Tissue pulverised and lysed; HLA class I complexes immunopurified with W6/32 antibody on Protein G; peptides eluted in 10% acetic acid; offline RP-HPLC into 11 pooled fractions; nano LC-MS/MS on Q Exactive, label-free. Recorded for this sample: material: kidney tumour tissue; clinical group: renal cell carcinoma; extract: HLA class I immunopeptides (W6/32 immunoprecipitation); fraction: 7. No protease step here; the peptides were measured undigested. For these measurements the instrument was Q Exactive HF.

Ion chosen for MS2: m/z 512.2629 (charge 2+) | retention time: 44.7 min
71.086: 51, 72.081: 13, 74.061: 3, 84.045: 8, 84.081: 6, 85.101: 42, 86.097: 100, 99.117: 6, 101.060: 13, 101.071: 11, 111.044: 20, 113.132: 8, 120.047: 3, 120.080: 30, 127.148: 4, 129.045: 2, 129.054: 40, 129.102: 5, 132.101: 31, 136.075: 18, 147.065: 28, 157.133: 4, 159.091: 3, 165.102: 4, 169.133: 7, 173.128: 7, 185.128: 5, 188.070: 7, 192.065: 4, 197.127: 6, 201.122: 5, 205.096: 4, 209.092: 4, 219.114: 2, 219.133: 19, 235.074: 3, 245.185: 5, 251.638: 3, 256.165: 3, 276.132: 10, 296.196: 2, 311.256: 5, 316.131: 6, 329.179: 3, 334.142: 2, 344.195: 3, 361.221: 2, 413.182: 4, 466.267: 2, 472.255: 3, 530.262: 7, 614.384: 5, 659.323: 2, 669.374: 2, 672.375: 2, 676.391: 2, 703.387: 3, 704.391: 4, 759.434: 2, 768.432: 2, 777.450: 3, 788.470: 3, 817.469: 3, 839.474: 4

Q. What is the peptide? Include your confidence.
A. VSM(+15.99)PVFQSL
ID confidence: very strong
Other contenders: nothing close

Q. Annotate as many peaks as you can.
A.
mz,ion
72.081,imm(V)
84.045,imm(Q-NH3)
86.097,imm(L/I)
101.071,imm(Q)
120.080,imm(F)
132.101,y1
201.122,y2-H2O
219.133,y2
316.131,b3-H2O
329.179,y3-H2O
334.142,b3
344.195,internal-PVF
413.182,b4-H2O
466.267,b5-CH4SO
472.255,internal-PVFQ
530.262,b5
659.323,b6-H2O
672.375,y6-H2O

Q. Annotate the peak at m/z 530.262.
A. The identity of the m/z 530.262 peak is b5: the first 5 residues (VSMPV), charge 1+.

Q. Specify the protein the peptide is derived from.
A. ER degradation-enhancing alpha-mannosidase-like protein 2 (EDEM2, Q9BV94), residues 307 to 315.